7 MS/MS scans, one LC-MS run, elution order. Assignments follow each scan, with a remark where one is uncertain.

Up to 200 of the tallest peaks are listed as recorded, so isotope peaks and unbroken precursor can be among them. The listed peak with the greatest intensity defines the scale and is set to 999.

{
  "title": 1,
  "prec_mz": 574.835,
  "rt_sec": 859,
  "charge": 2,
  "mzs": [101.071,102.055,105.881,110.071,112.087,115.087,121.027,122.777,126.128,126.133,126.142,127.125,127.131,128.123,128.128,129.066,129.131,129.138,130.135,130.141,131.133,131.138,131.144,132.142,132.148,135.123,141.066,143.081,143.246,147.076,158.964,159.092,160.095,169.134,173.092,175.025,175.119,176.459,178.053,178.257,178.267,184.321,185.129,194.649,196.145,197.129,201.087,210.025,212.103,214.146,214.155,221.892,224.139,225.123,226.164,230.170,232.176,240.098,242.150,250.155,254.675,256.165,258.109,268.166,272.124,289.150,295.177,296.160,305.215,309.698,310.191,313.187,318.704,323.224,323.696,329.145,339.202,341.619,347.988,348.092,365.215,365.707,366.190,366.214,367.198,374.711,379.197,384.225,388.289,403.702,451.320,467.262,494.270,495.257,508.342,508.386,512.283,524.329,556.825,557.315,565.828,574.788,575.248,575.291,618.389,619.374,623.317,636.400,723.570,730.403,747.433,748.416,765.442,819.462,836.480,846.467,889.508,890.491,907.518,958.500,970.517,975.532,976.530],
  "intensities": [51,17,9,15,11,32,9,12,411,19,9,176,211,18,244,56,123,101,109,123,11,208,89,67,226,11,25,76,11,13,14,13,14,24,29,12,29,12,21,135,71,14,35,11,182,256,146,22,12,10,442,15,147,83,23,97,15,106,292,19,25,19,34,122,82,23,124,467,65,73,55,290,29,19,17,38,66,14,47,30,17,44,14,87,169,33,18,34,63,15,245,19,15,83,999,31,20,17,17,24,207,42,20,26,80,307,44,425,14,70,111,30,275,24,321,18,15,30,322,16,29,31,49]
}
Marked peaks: y1 at 451.320 | y2 at 508.342 | y3 at 636.400 | y4 at 765.442 | y5 at 836.480 | y6 at 907.518 | b2 at 242.150 | b3 at 313.187 | b4 at 384.225 | y3-H2O at 618.389 | y3-NH3 at 619.374 | y4-H2O at 747.433 | y4-NH3 at 748.416 | y4-NH3++ at 374.711 | y6-H2O at 889.508 | y6-NH3 at 890.491 | b2-H2O at 224.139 | b2-NH3 at 225.123 | b3-H2O at 295.177 | b3-NH3 at 296.160 | b4-H2O at 366.214 | b4-NH3 at 367.198 | b5-H2O at 495.257 | b6-H2O at 623.317 | a1 at 101.071 | a2 at 214.155 | precursor-H2O++ at 565.828 | internal AA-CO at 115.087 | internal AA at 143.081 | internal AE-CO at 173.092 | internal LA at 185.129 | internal AE at 201.087 | internal EQ-H2O at 240.098 | internal LAA at 256.165 | internal EQ at 258.109 | internal AAE at 272.124 | internal AEQ at 329.145 | E immonium at 102.055 | tag ion at 305.215 | reporter at 126.128 | reporter at 126.133 | reporter at 127.125 | reporter at 127.131 | reporter at 128.123 | reporter at 128.128 | reporter at 129.131 | reporter at 129.138 | reporter at 130.135 | reporter at 130.141 | reporter at 131.133 | reporter at 131.138 | reporter at 131.144 | reporter at 132.142 | reporter at 132.148
Candidate sequences:
  QLAAEQGK[TMTpro] (99%)
Intensity explained: 78%
Protein match: Electron transfer flavoprotein-ubiquinone oxidoreductase, mitochondrial (Etfdh, Q921G7)
Species: Mus musculus

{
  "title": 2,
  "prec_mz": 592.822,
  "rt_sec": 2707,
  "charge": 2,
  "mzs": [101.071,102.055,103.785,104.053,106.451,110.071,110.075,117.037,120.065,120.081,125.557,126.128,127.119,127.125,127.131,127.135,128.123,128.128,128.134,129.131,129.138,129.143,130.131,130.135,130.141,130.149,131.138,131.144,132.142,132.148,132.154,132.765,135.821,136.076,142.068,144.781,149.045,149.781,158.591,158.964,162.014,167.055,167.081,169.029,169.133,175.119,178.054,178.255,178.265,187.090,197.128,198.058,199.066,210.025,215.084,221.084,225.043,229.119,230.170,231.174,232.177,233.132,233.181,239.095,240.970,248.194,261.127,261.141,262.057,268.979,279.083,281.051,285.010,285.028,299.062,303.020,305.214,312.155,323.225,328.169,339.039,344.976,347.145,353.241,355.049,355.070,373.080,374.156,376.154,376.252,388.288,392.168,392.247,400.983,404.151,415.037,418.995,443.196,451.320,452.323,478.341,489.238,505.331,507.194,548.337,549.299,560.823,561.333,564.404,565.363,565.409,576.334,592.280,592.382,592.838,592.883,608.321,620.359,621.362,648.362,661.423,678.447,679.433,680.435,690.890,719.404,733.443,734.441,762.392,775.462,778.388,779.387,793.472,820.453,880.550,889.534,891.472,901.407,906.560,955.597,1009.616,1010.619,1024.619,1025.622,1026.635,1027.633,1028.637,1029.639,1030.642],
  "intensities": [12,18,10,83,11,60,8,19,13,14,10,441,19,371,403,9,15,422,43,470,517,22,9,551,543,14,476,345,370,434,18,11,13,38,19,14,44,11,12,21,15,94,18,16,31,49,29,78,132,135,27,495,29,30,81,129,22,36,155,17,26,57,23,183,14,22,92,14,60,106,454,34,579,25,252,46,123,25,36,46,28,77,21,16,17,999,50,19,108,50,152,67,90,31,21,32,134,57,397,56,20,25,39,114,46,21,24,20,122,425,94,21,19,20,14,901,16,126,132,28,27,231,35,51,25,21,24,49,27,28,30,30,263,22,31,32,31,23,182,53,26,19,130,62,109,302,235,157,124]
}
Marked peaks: y1 at 451.320 | y2 at 565.363 | y3 at 678.447 | y4 at 793.472 | y5 at 906.560 | b2 at 279.083 | b3 at 392.168 | b4 at 507.194 | y2-NH3 at 548.337 | y3-NH3 at 661.423 | y4-H2O at 775.462 | y5-NH3 at 889.534 | b2-CH4SO at 215.084 | b3-CH4SO at 328.169 | b3-H2O at 374.156 | b4-CH4SO at 443.196 | precursor-CH4SO++ at 560.823 | internal M[Oxidation]LD at 376.154 | internal M[Oxidation]LDL at 489.238 | M immonium at 104.053 | tag ion at 305.214 | reporter at 126.128 | reporter at 127.119 | reporter at 127.125 | reporter at 127.131 | reporter at 127.135 | reporter at 128.123 | reporter at 128.128 | reporter at 128.134 | reporter at 129.131 | reporter at 129.138 | reporter at 129.143 | reporter at 130.131 | reporter at 130.135 | reporter at 130.141 | reporter at 131.138 | reporter at 131.144 | reporter at 132.142 | reporter at 132.148 | reporter at 132.154 | y1 isotope at 452.323
Candidate sequences:
  MM[Oxidation]LDLNK[TMTpro] (65%)
  M[Oxidation]MLDLNK[TMTpro] (35%)
Protein match: Trifunctional enzyme subunit beta, mitochondrial (Hadhb, Q99JY0)
Species: Mus musculus

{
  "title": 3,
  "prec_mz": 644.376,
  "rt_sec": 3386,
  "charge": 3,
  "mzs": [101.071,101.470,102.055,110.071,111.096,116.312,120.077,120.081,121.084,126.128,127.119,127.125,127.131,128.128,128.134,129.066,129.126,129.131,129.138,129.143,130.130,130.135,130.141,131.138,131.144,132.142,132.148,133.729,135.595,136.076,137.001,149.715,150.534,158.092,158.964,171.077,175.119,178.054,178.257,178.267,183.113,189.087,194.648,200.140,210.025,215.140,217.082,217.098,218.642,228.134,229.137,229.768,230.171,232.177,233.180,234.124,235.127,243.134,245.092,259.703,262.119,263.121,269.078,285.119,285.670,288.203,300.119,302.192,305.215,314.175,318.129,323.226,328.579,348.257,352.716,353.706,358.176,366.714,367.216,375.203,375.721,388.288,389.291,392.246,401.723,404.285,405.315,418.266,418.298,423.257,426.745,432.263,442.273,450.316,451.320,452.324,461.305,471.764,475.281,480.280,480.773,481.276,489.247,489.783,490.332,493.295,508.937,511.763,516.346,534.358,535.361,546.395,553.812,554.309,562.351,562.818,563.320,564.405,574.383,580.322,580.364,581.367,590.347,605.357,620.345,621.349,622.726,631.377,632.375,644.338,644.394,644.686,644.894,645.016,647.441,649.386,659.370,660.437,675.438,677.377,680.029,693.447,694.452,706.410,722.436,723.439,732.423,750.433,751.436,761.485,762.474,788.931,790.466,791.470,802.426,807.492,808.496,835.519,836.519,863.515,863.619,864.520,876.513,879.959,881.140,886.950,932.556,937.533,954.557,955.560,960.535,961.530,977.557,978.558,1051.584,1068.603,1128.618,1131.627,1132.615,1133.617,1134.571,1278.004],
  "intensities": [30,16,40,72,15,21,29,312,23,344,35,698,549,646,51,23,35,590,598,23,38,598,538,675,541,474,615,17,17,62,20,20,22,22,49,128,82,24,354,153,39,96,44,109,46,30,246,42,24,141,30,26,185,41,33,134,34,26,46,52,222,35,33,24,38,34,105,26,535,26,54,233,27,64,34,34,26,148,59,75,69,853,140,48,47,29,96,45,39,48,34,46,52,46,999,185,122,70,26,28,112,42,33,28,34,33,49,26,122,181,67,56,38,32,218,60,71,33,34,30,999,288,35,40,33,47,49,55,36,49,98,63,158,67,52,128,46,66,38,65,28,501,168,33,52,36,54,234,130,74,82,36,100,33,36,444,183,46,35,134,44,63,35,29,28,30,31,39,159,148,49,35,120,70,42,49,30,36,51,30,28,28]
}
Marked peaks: y1 at 451.320 | y2 at 580.364 | y3 at 693.447 | y4 at 807.492 | y5 at 954.557 | y6 at 1068.603 | b2 at 217.082 | b3 at 318.129 | b4 at 750.433 | b4++ at 375.721 | b5 at 863.515 | b5++ at 432.263 | b6 at 977.557 | b7++ at 562.818 | y2-H2O at 562.351 | y3-H2O at 675.438 | y4-NH3 at 790.466 | y5-NH3 at 937.533 | y6-NH3 at 1051.584 | b3-H2O at 300.119 | b4-H2O at 732.423 | b4-H2O++ at 366.714 | b5-H2O++ at 423.257 | b6-NH3 at 960.535 | b6-H2O++ at 480.280 | b6-NH3++ at 480.773 | b7-H2O++ at 553.812 | a2 at 189.087 | a4 at 722.436 | a5 at 835.519 | internal LN-CO at 200.140 | internal LE-CO at 215.140 | internal LN at 228.134 | internal NF-CO at 234.124 | internal LE at 243.134 | internal NF at 262.119 | internal LNF at 375.203 | internal LNFN at 489.247 | internal TK[TMTpro]-H2O at 516.346 | internal TK[TMTpro] at 534.358 | internal K[TMTpro]L at 546.395 | internal DTK[TMTpro]-H2O at 631.377 | internal TK[TMTpro]L at 647.441 | internal DTK[TMTpro] at 649.386 | internal K[TMTpro]LN at 660.437 | internal TK[TMTpro]LN at 761.485 | internal DTK[TMTpro]L at 762.474 | E immonium at 102.055 | F immonium at 120.081 | tag ion at 305.215 | reporter at 126.128 | reporter at 127.119 | reporter at 127.125 | reporter at 127.131 | reporter at 128.128 | reporter at 128.134 | reporter at 129.126 | reporter at 129.131 | reporter at 129.138 | reporter at 129.143 | reporter at 130.130 | reporter at 130.135 | reporter at 130.141 | reporter at 131.138 | reporter at 131.144 | reporter at 132.142 | reporter at 132.148 | F immonium isotope at 121.084 | internal LN isotope at 229.137 | internal NF-CO isotope at 235.127 | internal NF isotope at 263.121 | b4-H2O++ isotope at 367.216 | y1 isotope at 452.324 | b6-NH3++ isotope at 481.276 | internal TK[TMTpro] isotope at 535.361 | b7-H2O++ isotope at 554.309 | b7++ isotope at 563.320 | y2 isotope at 581.367 | internal DTK[TMTpro]-H2O isotope at 632.375 | y3 isotope at 694.452 | a4 isotope at 723.439 | b4 isotope at 751.436 | y4-NH3 isotope at 791.470 | y4 isotope at 808.496 | a5 isotope at 836.519 | b5 isotope at 864.520 | y5 isotope at 955.560 | b6-NH3 isotope at 961.530 | b6 isotope at 978.558
Candidate sequences:
  TDTK[TMTpro]LNFNLEK[TMTpro] (99%)
Intensity explained: 75%
Protein match: Mitochondrial calcium uniporter regulator 1 (Mcur1, Q9CXD6)
Species: Mus musculus

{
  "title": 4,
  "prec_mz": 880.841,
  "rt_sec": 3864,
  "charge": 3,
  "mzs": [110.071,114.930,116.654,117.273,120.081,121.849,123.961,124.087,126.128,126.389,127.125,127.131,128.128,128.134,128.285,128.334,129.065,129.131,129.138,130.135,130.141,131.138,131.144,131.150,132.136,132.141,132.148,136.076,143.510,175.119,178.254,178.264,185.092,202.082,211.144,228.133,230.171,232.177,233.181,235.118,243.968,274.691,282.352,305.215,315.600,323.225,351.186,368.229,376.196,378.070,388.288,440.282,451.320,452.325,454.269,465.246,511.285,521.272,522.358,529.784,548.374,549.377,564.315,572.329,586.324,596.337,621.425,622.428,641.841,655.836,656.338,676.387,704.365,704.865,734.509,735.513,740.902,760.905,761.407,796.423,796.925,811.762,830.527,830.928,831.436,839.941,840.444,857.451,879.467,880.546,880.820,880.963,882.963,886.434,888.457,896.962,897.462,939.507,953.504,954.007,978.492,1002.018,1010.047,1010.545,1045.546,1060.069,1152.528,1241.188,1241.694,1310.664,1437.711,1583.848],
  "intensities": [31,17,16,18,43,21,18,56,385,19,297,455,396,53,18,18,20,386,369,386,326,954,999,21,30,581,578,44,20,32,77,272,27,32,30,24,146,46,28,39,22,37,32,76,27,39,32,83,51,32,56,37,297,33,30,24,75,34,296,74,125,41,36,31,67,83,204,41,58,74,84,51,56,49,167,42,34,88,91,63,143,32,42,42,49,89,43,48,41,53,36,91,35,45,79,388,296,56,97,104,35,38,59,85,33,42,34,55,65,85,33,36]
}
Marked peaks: y1 at 451.320 | y2 at 522.358 | y3 at 621.425 | y4 at 734.509 | b9 at 1310.664 | b9++ at 655.836 | b10++ at 704.365 | b11++ at 760.905 | b12++ at 796.423 | b13++ at 839.941 | b14++ at 896.962 | b15++ at 953.504 | b16++ at 1010.047 | b6-NH3 at 978.492 | b13-H2O++ at 830.928 | internal SN at 202.082 | internal PL at 211.144 | internal NI at 228.133 | internal PLASNI at 596.337 | Y immonium at 136.076 | tag ion at 305.215 | reporter at 126.128 | reporter at 127.125 | reporter at 127.131 | reporter at 128.128 | reporter at 128.134 | reporter at 129.131 | reporter at 129.138 | reporter at 130.135 | reporter at 130.141 | reporter at 131.138 | reporter at 131.144 | reporter at 131.150 | reporter at 132.136 | reporter at 132.141 | reporter at 132.148 | y1 isotope at 452.325 | y3 isotope at 622.428 | b9++ isotope at 656.338 | b10++ isotope at 704.865 | y4 isotope at 735.513 | b11++ isotope at 761.407 | b12++ isotope at 796.925 | b13-H2O++ isotope at 831.436 | b13++ isotope at 840.444 | b14++ isotope at 897.462 | b15++ isotope at 954.007 | b16++ isotope at 1010.545
Candidate sequences:
  [TMTpro]-AENRYGVSEPLASNIIVAK[TMTpro] at M+1 (99%)
Intensity explained: 76%
Protein match: Titin (Ttn, A2ASS6)
Species: Mus musculus

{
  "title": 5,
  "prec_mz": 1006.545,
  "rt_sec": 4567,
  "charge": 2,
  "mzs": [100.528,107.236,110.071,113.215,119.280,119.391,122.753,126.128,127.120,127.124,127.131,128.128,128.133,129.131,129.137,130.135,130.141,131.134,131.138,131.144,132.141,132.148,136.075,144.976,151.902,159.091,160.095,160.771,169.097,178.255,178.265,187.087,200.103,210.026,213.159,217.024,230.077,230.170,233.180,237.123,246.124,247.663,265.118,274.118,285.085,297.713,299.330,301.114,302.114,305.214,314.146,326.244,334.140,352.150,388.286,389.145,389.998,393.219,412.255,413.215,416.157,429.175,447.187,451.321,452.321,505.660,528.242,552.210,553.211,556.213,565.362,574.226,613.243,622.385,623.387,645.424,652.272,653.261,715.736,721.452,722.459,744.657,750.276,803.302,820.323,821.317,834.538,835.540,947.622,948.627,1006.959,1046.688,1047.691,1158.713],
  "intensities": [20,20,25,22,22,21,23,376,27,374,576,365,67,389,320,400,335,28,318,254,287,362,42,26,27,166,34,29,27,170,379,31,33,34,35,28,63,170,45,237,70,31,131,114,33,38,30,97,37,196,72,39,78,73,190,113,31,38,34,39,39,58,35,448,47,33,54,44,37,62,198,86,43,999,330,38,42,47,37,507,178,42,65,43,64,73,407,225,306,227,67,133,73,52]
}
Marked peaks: y1 at 451.321 | y2 at 565.362 | y3 at 622.385 | y4 at 721.452 | y5 at 834.538 | y6 at 947.622 | y7 at 1046.688 | b2 at 265.118 | b3 at 352.150 | b5 at 653.261 | b3-H2O at 334.140 | b6-NH3 at 750.276 | b7-H2O at 820.323 | b7-NH3 at 821.317 | a2 at 237.123 | internal AQ at 200.103 | internal VI at 213.159 | internal DN at 230.077 | internal SW-CO at 246.124 | internal SW at 274.118 | internal DNA at 301.114 | internal WD at 302.114 | internal NAQ at 314.146 | internal VIL at 326.244 | internal SWD at 389.145 | internal AQVI at 412.255 | internal NAQV at 413.215 | internal WDN at 416.157 | internal DNAQ at 429.175 | internal YSWD at 552.210 | Y immonium at 136.075 | W immonium at 159.091 | tag ion at 305.214 | reporter at 126.128 | reporter at 127.120 | reporter at 127.124 | reporter at 127.131 | reporter at 128.128 | reporter at 128.133 | reporter at 129.131 | reporter at 129.137 | reporter at 130.135 | reporter at 130.141 | reporter at 131.134 | reporter at 131.138 | reporter at 131.144 | reporter at 132.141 | reporter at 132.148 | W immonium isotope at 160.095 | y1 isotope at 452.321 | y3 isotope at 623.387 | y4 isotope at 722.459 | y5 isotope at 835.540 | y6 isotope at 948.627 | y7 isotope at 1047.691
Candidate sequences:
  TYSWDNAQVILVGNK[TMTpro] (95%)
  TYSWDNAQVLLVGNK[TMTpro] (5%)
Intensity explained: 83%

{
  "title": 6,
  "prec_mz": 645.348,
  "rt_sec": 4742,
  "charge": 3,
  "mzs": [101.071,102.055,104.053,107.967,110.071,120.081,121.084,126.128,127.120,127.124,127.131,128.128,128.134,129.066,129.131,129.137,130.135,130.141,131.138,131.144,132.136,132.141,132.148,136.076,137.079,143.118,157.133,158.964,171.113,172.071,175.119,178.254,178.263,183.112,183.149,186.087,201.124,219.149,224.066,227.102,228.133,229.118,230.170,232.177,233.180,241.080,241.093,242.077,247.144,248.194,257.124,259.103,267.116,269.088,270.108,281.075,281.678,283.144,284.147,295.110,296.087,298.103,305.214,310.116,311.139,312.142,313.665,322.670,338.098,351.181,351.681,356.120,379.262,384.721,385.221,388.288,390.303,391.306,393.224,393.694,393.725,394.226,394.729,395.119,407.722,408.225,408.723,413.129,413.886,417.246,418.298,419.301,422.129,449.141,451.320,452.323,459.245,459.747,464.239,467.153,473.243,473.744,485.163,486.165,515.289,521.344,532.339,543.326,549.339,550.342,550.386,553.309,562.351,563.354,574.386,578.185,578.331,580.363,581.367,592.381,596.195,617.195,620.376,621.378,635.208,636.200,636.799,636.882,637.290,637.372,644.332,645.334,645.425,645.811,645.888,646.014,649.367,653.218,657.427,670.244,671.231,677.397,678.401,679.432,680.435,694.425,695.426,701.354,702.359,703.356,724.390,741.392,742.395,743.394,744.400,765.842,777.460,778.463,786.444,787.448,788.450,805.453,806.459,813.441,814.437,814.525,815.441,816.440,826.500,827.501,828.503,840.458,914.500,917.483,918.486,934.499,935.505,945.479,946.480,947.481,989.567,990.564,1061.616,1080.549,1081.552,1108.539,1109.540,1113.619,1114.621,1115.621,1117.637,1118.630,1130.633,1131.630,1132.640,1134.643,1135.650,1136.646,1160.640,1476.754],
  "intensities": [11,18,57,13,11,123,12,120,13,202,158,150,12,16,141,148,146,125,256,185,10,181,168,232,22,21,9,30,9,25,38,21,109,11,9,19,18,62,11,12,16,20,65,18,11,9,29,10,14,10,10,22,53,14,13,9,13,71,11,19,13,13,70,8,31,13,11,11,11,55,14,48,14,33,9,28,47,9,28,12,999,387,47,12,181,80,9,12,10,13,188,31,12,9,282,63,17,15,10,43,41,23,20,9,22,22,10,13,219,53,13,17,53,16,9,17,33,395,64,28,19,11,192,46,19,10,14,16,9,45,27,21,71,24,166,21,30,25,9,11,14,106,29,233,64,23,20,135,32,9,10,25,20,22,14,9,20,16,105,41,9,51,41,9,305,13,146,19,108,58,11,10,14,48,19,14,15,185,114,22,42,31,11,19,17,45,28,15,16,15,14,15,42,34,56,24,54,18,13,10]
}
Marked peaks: y1 at 451.320 | y2 at 580.363 | y3 at 679.432 | y4 at 826.500 | y5 at 989.567 | b2 at 515.289 | b3++ at 322.670 | b4 at 701.354 | b4++ at 351.181 | b5 at 814.437 | b5++ at 407.722 | b6 at 945.479 | b6++ at 473.243 | b7 at 1108.539 | y2-H2O at 562.351 | y2-H2O++ at 281.678 | b3-H2O++ at 313.665 | b6-H2O++ at 464.239 | a5 at 786.444 | a6 at 917.483 | a7 at 1080.549 | E immonium at 102.055 | M immonium at 104.053 | H immonium at 110.071 | F immonium at 120.081 | Y immonium at 136.076 | tag ion at 305.214 | reporter at 126.128 | reporter at 127.120 | reporter at 127.124 | reporter at 127.131 | reporter at 128.128 | reporter at 128.134 | reporter at 129.131 | reporter at 129.137 | reporter at 130.135 | reporter at 130.141 | reporter at 131.138 | reporter at 131.144 | reporter at 132.136 | reporter at 132.141 | reporter at 132.148 | F immonium isotope at 121.084 | Y immonium isotope at 137.079 | b4++ isotope at 351.681 | b5++ isotope at 408.225 | b5++ 2nd isotope at 408.723 | y1 isotope at 452.323 | b6++ isotope at 473.744 | y2-H2O isotope at 563.354 | y2 isotope at 581.367 | y3 isotope at 680.435 | b4 isotope at 702.359 | a5 isotope at 787.448 | a5 2nd isotope at 788.450 | b5 isotope at 815.441 | b5 2nd isotope at 816.440 | y4 isotope at 827.501 | y4 2nd isotope at 828.503 | a6 isotope at 918.486 | b6 isotope at 946.480 | b6 2nd isotope at 947.481 | y5 isotope at 990.564 | a7 isotope at 1081.552 | b7 isotope at 1109.540
Candidate sequences:
  [TMTpro]-GH[Oxidation]EGIMYFVEK[TMTpro] (75%)

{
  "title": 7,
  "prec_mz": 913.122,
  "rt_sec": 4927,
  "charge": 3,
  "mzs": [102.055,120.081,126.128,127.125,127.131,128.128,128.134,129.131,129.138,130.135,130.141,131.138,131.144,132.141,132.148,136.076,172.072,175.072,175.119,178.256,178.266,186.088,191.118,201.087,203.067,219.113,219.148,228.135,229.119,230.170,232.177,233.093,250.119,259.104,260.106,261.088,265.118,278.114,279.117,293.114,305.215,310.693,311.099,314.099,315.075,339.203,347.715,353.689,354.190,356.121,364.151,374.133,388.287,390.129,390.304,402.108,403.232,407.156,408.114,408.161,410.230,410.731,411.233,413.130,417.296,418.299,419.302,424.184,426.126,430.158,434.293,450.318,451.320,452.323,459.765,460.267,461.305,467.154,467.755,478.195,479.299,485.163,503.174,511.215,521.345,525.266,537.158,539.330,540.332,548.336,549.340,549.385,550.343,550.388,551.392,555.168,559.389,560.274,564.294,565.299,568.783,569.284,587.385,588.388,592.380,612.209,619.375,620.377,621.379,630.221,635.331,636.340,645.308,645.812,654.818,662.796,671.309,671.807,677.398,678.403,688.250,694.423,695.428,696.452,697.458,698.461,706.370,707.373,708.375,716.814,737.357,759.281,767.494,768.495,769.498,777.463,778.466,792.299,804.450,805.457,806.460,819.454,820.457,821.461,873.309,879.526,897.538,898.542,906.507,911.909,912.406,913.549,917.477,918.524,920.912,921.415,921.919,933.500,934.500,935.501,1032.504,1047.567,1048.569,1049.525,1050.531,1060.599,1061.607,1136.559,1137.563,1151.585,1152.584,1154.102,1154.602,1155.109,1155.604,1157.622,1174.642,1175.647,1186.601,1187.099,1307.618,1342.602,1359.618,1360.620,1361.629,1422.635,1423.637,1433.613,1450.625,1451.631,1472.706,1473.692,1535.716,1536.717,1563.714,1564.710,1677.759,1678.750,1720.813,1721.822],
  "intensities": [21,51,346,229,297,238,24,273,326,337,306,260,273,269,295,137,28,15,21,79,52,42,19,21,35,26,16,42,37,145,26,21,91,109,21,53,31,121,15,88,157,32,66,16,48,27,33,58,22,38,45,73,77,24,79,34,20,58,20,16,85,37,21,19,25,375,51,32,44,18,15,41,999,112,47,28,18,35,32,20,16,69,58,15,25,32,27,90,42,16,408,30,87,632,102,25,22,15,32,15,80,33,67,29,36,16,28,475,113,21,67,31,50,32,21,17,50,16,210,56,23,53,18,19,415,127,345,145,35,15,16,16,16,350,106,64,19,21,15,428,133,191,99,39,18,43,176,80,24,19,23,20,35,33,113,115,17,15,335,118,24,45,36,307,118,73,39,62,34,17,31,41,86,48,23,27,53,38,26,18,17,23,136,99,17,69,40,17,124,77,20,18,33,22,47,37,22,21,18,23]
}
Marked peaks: y1 at 451.320 | y2 at 550.388 | y3 at 697.458 | y4 at 768.495 | y5 at 897.538 | y6 at 1060.599 | y7 at 1174.642 | b1 at 418.299 | b2 at 549.340 | b3 at 620.377 | b4 at 677.398 | b5 at 805.457 | b6 at 934.500 | b7 at 1049.525 | b8 at 1136.559 | b11 at 1450.625 | b12 at 1563.714 | b13 at 1677.759 | y1-NH3 at 434.293 | y5-H2O at 879.526 | y7-NH3 at 1157.622 | b6-NH3 at 917.477 | b7-NH3 at 1032.504 | b11-NH3 at 1433.613 | a1 at 390.304 | a2 at 521.345 | a3 at 592.380 | a5 at 777.463 | a6 at 906.507 | a11 at 1422.635 | a12 at 1535.716 | internal DS-CO at 175.072 | internal GQ at 186.088 | internal AF-CO at 191.118 | internal EA at 201.087 | internal DS at 203.067 | internal AF at 219.113 | internal IN at 228.135 | internal NY-CO at 250.119 | internal MAG at 260.106 | internal YE-CO at 265.118 | internal NY at 278.114 | internal YE at 293.114 | internal N[Ammonia-loss]GC[Carbamidomethyl] at 315.075 | internal YEA at 364.151 | internal SN[Ammonia-loss]GC[Carbamidomethyl] at 402.108 | internal NYE at 407.156 | internal GQED at 430.158 | internal NYEA at 478.195 | E immonium at 102.055 | F immonium at 120.081 | Y immonium at 136.076 | tag ion at 305.215 | reporter at 126.128 | reporter at 127.125 | reporter at 127.131 | reporter at 128.128 | reporter at 128.134 | reporter at 129.131 | reporter at 129.138 | reporter at 130.135 | reporter at 130.141 | reporter at 131.138 | reporter at 131.144 | reporter at 132.141 | reporter at 132.148 | internal NY isotope at 279.117 | internal NYE isotope at 408.161 | b1 isotope at 419.302 | y1 isotope at 452.323 | b2 isotope at 550.343 | y2 isotope at 551.392 | b3 isotope at 621.379 | b4 isotope at 678.403 | y3 isotope at 698.461 | y4 isotope at 769.498 | a5 isotope at 778.466 | b5 isotope at 806.460 | y5 isotope at 898.542 | b6 isotope at 935.501 | b7 isotope at 1050.531 | y6 isotope at 1061.607 | b8 isotope at 1137.563 | y7 isotope at 1175.647 | a11 isotope at 1423.637 | b11 isotope at 1451.631 | a12 isotope at 1536.717 | b12 isotope at 1564.710 | b13 isotope at 1678.750
Candidate sequences:
  [TMTpro]-LMAGQEDSN[Ammonia-loss]GC[Carbamidomethyl]INYEAFVK[TMTpro] (75%)

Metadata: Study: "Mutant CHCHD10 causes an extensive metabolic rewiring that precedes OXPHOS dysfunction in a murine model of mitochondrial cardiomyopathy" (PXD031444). Origin (species): Mus musculus. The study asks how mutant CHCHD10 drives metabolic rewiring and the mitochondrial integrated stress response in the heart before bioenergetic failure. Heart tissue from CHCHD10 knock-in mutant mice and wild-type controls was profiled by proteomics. Experimental condition: material: heart. Digestion enzyme: trypsin. Instrument: Orbitrap Fusion Lumos, HCD.